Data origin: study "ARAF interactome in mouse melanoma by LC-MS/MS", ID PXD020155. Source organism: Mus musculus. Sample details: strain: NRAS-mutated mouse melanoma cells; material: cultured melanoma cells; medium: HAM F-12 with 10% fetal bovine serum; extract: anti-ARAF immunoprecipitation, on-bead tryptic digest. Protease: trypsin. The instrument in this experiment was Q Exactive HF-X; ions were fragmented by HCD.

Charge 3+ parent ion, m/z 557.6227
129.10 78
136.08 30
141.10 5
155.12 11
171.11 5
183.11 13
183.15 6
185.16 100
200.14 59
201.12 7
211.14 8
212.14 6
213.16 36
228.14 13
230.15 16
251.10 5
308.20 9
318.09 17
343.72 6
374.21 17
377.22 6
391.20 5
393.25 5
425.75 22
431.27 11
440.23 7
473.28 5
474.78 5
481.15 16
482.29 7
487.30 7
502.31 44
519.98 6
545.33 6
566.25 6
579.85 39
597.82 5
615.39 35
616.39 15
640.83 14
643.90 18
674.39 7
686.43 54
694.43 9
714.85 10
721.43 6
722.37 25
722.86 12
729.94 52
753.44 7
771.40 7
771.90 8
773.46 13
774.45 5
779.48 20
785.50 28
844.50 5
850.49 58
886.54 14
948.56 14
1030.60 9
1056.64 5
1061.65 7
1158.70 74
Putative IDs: {"NLYSDDIPHALREK": "99%"}
Modified residues: none; Molecular formula: C73H115N21O24; Error: +2.3 ppm; Matched intensity: 32%; Bond coverage: 7 of 13; From protein: Eukaryotic translation initiation factor 3 subunit E (Eif3e, P60229); Position in protein: 60-73; Taxon: Mus musculus; Measured neutral mass: 1669.846 Da; Order taken from the database: N1-L2, S4-D6, L11-K14
Fragment matches: 129.10 is y1-H2O, 136.08 is immonium Y, 200.14 is a2, 228.14 is b2, 318.09 is int SDD, 377.22 is y6^2, 391.20 is b3, 425.75 is y7^2, 473.28 is y8-H2O^2, 481.15 is int YSDD, 482.29 is y8^2, 545.33 is y4, 616.39 is y5, 640.83 is y11^2, 722.37 is y12^2, 753.44 is y6, 850.49 is y7